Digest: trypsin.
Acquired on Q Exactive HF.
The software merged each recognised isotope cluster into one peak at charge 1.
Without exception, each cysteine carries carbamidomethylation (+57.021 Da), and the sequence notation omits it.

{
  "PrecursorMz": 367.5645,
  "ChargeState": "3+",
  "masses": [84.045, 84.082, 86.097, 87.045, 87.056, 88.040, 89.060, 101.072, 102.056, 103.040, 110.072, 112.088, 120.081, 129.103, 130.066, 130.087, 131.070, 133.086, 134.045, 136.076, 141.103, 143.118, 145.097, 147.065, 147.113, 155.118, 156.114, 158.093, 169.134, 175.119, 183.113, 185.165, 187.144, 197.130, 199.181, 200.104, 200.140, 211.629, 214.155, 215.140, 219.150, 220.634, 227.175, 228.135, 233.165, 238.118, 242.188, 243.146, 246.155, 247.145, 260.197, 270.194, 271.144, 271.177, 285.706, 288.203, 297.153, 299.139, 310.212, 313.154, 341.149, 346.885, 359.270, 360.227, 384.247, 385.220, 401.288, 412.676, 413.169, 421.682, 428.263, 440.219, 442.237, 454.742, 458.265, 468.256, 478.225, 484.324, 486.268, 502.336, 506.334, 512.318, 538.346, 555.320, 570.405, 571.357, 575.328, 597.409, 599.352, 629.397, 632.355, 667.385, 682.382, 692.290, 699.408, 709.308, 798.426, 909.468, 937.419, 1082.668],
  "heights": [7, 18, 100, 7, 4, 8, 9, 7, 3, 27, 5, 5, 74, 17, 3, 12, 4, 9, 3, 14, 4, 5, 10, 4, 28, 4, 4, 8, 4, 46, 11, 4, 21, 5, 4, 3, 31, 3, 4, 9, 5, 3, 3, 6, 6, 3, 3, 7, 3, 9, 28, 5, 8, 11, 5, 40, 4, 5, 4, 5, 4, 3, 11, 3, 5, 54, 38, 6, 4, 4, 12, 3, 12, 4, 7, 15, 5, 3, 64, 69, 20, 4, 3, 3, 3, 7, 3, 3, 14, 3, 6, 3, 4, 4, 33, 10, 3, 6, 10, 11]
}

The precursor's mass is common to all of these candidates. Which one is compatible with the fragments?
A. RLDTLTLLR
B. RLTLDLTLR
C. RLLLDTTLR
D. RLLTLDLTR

RLDTLTLLR, candidate A. Matched b and y ions: 8 for A, 6 for B, 3 for C and 4 for D.

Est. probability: 99%
Marked peaks: 175.119 = y1, 288.203 = y2, 401.288 = y3, 502.336 = y4, 270.194 = b2, 385.220 = b3, 486.268 = b4, 599.352 = b5, 158.093 = y1-NH3, 271.177 = y2-NH3, 484.324 = y4-H2O, 597.409 = y5-H2O, 468.256 = b4-H2O, 571.357 = a5, 86.097 = immonium L/I, 88.040 = immonium D, 112.088 = immonium R-NH3